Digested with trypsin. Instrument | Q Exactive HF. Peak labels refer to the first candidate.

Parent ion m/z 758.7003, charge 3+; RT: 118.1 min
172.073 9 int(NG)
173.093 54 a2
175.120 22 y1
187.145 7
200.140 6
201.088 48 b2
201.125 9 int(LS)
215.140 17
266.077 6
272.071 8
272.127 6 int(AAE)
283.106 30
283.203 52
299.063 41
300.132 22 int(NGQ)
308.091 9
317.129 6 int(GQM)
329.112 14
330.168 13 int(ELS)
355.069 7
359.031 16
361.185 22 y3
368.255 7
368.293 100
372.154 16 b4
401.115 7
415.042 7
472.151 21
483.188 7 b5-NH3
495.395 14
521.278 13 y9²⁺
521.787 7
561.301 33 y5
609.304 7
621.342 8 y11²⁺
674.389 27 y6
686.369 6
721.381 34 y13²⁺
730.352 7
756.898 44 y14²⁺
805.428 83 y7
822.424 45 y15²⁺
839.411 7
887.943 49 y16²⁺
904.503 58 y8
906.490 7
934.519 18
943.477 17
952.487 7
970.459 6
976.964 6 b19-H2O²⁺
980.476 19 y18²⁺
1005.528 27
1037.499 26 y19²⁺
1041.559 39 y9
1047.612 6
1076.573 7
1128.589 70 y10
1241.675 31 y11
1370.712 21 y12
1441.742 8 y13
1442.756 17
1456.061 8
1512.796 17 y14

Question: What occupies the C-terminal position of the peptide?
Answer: The residue is arginine (R).

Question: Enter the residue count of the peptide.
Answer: 21 residues.

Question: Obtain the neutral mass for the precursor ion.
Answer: It is 2273.079 Da, since (m/z − 1.00728) × 3 gives that value.

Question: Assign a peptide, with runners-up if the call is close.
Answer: AENGQMMAAELSHVMLSLGER
P(correct): 0.99